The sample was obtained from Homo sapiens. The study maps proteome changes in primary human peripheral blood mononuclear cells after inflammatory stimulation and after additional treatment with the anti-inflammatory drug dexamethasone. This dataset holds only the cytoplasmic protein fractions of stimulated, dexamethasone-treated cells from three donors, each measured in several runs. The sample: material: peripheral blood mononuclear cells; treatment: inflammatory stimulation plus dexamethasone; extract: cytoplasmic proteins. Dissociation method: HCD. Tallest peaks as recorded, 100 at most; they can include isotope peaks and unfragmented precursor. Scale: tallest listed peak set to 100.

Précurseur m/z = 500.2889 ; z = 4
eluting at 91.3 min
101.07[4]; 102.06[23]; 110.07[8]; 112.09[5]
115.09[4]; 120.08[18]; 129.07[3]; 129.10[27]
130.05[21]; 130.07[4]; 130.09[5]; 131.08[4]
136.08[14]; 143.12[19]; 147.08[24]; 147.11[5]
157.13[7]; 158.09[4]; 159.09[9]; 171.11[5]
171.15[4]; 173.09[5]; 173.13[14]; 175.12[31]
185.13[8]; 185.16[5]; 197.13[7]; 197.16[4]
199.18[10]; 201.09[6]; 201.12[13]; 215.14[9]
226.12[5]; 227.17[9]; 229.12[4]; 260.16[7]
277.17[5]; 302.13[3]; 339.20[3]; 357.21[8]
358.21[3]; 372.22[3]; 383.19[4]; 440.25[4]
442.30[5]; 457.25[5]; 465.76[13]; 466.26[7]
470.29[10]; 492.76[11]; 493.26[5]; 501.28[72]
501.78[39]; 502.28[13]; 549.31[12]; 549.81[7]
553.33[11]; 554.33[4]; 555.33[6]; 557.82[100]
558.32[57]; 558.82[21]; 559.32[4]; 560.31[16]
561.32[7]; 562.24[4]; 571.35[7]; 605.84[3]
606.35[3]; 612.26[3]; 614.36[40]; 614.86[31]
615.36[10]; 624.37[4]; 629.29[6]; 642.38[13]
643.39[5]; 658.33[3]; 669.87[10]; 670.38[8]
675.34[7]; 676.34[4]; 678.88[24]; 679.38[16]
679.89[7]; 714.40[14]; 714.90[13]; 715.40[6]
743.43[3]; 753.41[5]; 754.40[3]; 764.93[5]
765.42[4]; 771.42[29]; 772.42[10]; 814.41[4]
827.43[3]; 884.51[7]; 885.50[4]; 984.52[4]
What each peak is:
ion	m/z
imm(Q)	101.07
imm(E)	102.06
imm(R-NH3)	112.09
int. AV-CO	143.12
int. LA-CO	157.13
y1-NH3	158.09
int. AV	171.11
int. TA	173.09
y1	175.12
int. LA	185.13
int. IT-H2O	197.13
int. IL-CO	199.18
int. AE	201.09
int. LD-CO	201.12
int. IT	215.14
int. IL	227.17
int. LD	229.12
b5-H2O++	277.17
int. TAE	302.13
b3-H2O	339.20
b3	357.21
b3 13C	358.21
y9+++	372.22
a4	442.30
y7-NH3++	457.25
y7++	465.76
y7++ 13C	466.26
b4	470.29
y8-NH3++	492.76
y8-NH3++ 13C	493.26
y9-NH3++	549.31
y9-NH3++ 13C	549.81
b5-H2O	553.33
y9++	557.82
y9++ 13C	558.32
y9++ 13C2	558.82
y9++ 13C3	559.32
y4	560.31
y4 13C	561.32
b5	571.35
y10-NH3++	605.84
y10-NH3++ 13C	606.35
y10++	614.36
y10++ 13C	614.86
y10++ 13C2	615.36
b6-H2O	624.37
b6	642.38
b6 13C	643.39
y11-H2O++	669.87
y11-H2O++ 13C	670.38
y5	675.34
y11++	678.88
y11++ 13C	679.38
y11++ 13C2	679.89
y12++	714.40
y12++ 13C	714.90
y12++ 13C2	715.40
a7	743.43
b7-H2O	753.41
b7-NH3	754.40
y13++	764.93
y13++ 13C	765.42
b7	771.42
b7 13C	772.42
y6-NH3	814.41
b8	884.51
y8-NH3	984.52
Ranked matches:
* KLDITAEILAVRDKQER [99%]
Mods: none; Chemical formula: C86H152N26O28; Explained intensity: 69%; Backbone bonds with an ion: 10 of 16; Protein: BPI fold-containing family A member 1 (BPIFA1, Q9NP55); Protein positions: 156-172